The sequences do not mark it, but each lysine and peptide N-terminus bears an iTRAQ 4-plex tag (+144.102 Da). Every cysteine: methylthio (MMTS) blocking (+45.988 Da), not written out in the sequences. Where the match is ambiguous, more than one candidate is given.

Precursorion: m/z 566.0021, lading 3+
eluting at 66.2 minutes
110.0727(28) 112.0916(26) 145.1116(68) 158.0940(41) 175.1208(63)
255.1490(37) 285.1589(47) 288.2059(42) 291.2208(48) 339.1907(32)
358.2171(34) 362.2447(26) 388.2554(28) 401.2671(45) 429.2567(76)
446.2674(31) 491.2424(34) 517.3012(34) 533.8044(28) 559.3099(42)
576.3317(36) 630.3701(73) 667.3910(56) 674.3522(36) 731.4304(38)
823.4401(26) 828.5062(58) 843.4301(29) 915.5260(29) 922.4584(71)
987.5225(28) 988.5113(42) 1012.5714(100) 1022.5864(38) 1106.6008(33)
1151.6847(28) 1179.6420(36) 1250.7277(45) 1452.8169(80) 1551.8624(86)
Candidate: VNAVRPSPTLAVTAR (0.99)
Formula: C71[13C]3H130N23[15N]O21
Error: -4.0 ppm
Matched intensity: 45%
Cleavages seen: 11 of 14
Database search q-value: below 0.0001
Observed mass: 1694.984 Da
Residues the ladder does not order: V4-R5, V12-A14
Assignments: y1 (175.12), y4 (446.27), y5 (517.30), y7 (731.43), y8 (828.51), y9 (915.53), y10 (1012.57), y14 (1452.82), b2 (358.22), b3 (429.26), b9++ (533.80), b11 (1250.73), y1-NH3 (158.09), y11-NH3++ (576.33), b5-NH3 (667.39), a3 (401.27)

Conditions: The sample was obtained from Acidithiobacillus ferrooxidans ATCC 53993. The sample: strain: ATCC 53993; material: cells; itraq mix: control (114), adapted to 100 mM CdSO4 (115), 60 min shock in 75 mM CdSO4 (116). Proteolysis: trypsin. The spectra were recorded on TripleTOF 5600.